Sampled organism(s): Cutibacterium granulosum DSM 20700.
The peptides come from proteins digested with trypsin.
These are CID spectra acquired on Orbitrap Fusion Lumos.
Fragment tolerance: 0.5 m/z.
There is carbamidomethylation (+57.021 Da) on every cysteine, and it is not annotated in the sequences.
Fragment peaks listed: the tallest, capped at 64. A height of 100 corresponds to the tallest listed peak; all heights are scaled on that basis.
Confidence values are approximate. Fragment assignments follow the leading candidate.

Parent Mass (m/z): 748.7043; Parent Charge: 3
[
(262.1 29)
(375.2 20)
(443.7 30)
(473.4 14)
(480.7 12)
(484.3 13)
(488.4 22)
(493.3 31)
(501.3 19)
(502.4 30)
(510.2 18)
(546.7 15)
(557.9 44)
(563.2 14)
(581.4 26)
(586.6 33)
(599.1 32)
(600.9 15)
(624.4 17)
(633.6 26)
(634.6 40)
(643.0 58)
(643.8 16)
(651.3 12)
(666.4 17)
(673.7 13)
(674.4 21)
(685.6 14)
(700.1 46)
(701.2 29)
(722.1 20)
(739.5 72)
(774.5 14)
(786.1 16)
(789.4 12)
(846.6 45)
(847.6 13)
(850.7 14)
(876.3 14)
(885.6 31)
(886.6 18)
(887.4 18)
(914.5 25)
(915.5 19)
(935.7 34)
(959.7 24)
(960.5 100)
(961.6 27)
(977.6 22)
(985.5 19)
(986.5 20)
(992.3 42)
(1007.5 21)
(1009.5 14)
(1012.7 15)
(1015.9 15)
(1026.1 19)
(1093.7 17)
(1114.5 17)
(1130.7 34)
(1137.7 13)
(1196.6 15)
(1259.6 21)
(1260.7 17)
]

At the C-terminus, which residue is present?
Residue: arginine (R).

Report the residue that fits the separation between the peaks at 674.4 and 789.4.
Measured gap 115.0 versus residue mass 115.0: a match to aspartate (D).

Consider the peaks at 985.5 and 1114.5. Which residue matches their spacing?
Gap of 129.0 observed, consistent with residue mass 129.0 for glutamate (E).

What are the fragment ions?
262.1 (y2); 375.2 (y3); 488.4 (y4); 674.4 (y5); 789.4 (y6); 846.6 (y7); 960.5 (y8); 1130.7 (y10); 1259.6 (y11); 443.7 (b6++); 985.5 (b7); 493.3 (b7++); 1114.5 (b8); 557.9 (b8++); 643.0 (b10++); 700.1 (b11++); 786.1 (b13++); 935.7 (b15++); 992.3 (b16++); 586.6 (b9++ or b14+++); 847.6 (y7 M+1); 961.6 (y8 M+1); 1260.7 (y11 M+1)

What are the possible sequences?
HRYENWVEGLNGDWLISR (0.99)

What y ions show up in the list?
y2, y3, y4, y5, y6, y7, y8, y10 and y11.

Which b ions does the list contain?
b6, b7, b8, b10, b11, b13, b15 and b16.

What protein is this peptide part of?
Valine--tRNA ligase (valS, A0A9X5LTV8), residues 435 to 452.